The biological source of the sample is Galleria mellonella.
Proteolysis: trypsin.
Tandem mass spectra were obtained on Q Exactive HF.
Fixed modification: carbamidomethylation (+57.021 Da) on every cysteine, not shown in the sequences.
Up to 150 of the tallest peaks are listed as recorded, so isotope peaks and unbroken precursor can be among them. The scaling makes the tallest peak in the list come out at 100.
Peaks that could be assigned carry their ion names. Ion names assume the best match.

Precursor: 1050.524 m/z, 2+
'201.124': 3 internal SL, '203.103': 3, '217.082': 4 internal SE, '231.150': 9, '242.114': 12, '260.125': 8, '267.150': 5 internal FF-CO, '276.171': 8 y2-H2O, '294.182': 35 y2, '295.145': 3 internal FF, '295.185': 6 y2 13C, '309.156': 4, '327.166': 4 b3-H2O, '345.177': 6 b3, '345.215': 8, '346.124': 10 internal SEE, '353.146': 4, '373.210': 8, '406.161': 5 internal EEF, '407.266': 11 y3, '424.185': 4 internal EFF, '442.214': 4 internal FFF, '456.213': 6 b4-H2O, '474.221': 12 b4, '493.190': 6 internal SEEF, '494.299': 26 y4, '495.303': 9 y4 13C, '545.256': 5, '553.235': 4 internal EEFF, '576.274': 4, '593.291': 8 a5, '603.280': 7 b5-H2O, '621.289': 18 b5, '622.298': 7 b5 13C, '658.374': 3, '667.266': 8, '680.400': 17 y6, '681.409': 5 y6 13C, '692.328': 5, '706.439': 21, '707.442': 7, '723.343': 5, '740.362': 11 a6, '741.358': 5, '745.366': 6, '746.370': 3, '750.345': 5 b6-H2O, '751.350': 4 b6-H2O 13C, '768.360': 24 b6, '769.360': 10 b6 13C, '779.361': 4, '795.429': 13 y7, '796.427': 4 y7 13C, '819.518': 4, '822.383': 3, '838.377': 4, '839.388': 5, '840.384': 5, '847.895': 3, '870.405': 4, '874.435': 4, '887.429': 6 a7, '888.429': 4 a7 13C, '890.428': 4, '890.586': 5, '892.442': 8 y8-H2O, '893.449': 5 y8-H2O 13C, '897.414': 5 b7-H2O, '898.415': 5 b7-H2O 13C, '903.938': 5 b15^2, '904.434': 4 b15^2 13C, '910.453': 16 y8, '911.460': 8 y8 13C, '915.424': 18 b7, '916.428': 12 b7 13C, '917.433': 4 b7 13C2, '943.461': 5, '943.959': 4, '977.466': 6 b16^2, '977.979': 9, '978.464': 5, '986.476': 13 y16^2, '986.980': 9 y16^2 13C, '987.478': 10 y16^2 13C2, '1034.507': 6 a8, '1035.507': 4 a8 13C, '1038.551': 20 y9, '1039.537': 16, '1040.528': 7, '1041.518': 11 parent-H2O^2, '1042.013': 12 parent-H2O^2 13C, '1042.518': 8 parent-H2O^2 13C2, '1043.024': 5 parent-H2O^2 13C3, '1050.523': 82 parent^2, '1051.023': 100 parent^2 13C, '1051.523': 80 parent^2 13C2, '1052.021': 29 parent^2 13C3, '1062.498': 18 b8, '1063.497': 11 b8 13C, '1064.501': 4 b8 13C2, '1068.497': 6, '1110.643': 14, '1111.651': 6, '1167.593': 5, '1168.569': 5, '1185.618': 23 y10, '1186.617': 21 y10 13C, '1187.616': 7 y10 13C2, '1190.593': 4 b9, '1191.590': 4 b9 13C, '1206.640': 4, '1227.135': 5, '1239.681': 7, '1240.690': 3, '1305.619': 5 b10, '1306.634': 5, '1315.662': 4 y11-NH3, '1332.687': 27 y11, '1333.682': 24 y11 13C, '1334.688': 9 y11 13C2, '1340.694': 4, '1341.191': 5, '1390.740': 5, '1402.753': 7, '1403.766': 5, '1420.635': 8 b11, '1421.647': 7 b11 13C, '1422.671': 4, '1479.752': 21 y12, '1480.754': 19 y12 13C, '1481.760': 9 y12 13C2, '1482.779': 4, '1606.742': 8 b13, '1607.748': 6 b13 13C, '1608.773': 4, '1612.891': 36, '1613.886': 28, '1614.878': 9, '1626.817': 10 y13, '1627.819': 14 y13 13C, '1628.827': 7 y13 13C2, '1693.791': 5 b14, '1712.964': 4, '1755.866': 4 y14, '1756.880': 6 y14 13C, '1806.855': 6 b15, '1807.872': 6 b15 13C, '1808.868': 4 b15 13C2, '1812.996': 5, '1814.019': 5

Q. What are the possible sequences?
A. KSEEFFFFKDDSVSLFK [99%]

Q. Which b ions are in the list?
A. b3, b4, b5, b6, b7, b8, b9, b10, b11, b13, b14, b15 and b16.

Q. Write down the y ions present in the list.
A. y2, y3, y4, y6, y7, y8, y9, y10, y11, y12, y13, y14 and y16.

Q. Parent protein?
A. Arylphorin (LOC113516268, Q24995), residues 572 to 588.

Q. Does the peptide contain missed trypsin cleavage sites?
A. 2 altogether: after K1 and K9.